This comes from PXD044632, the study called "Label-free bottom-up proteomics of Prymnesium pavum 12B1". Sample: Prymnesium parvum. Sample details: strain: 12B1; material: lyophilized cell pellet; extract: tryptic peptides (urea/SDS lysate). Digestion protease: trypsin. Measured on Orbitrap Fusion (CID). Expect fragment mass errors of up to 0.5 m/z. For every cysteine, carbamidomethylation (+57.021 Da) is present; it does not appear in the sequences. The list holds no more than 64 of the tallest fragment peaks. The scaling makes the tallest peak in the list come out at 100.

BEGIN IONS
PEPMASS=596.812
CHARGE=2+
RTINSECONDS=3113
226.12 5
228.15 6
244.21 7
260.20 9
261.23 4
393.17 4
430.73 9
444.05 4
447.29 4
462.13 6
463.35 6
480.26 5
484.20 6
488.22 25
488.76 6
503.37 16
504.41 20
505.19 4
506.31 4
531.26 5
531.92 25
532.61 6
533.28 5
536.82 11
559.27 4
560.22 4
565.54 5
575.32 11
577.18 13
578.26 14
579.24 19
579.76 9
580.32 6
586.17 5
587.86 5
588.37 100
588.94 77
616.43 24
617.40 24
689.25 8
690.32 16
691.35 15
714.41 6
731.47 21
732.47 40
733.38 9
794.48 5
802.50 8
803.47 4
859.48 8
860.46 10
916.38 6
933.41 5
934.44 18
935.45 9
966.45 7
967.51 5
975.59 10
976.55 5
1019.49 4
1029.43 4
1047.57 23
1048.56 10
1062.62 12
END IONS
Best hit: MSDKDLGSVIK (confident)
Modifications: none
Elemental formula: C50H89N13O18S
Monoisotopic mass: 1191.6169 Da
Explained intensity: 19%
Bonds covered: 6 of 10
Taxon: Prymnesium parvum
Order taken from the database: S2-D3, G7-V9, I10-K11
What each peak is: 260.20 is y2, 503.37 is y5, 616.43 is y6, 731.47 is y7, 859.48 is y8, 531.26 is y10^2+, 462.13 is b4, 577.18 is b5, 690.32 is b6, 933.41 is b9, 714.41 is y7-17, 559.27 is b5-18, 916.38 is b9-17, 1029.43 is b10-17, 587.86 is p-18^2+